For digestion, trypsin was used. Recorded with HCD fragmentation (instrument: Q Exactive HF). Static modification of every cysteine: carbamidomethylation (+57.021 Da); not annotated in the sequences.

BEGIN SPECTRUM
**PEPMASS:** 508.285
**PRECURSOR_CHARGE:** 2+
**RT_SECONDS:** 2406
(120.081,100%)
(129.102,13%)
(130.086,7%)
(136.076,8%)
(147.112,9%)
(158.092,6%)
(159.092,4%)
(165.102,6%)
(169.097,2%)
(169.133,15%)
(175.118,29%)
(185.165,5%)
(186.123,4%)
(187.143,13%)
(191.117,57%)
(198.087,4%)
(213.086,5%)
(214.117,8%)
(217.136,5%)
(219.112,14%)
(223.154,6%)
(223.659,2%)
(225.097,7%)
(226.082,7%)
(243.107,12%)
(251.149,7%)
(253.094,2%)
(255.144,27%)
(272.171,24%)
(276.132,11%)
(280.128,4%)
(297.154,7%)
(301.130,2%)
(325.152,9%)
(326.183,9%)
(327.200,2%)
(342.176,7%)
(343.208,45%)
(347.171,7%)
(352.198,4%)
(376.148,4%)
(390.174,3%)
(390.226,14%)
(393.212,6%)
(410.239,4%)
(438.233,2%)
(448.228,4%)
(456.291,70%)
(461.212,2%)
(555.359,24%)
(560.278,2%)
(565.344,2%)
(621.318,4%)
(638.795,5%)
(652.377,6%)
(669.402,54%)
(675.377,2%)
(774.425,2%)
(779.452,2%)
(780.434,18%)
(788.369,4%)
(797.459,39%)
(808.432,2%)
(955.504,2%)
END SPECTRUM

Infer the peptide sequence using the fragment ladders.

Precursor m/z 508.285 at 2+ works out to 1014.555 Da neutral mass.

y ions: C-terminus first, starting mass water plus a proton (19.018):
y1 175.118: +156.100 = R
y2 272.171: +97.053 = P
y3 343.208: +71.037 = A
y4 456.291: +113.083 = L/I
y5 555.359: +99.068 = V
y6 669.402: +114.043 = N
y7 797.459: +128.057 = Q
Remaining mass between the last y ion and MH+: 218.10 = a gap consistent with A + F

Beginning at a proton (1.007), read the b ions from the N-terminus:
b2 219.112: +218.105 = a gap consistent with A + F
b3 347.171: +128.059 = Q
b4 461.212: +114.041 = N
b5 560.278: +99.066 = V

These singly charged ions give only part of the sequence: (218.105 Da)QNVLAPR. Read L as L or I.

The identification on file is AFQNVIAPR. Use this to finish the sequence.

AF accounts for the 218.105 gap (calc. 218.106).
The peptide's calculated mass is 1014.561 Da.

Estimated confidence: very high
Assignments:
ion	m/z
imm F	120.081
y(1)-NH3	158.092
int AP	169.097
y(1)	175.118
int NV-CO	186.123
a(2)	191.117
int NV	214.117
b(2)	219.112
int QN	243.107
y(2)-NH3	255.144
y(2)	272.171
int FQ	276.132
y(3)-NH3	326.183
int NVI	327.200
int QNV	342.176
y(3)	343.208
b(3)	347.171
int FQN	390.174
y(4)	456.291
b(4)	461.212
y(5)	555.359
b(5)	560.278
y(6)-NH3	652.377
y(6)	669.402
y(7)-NH3	780.434
y(7)	797.459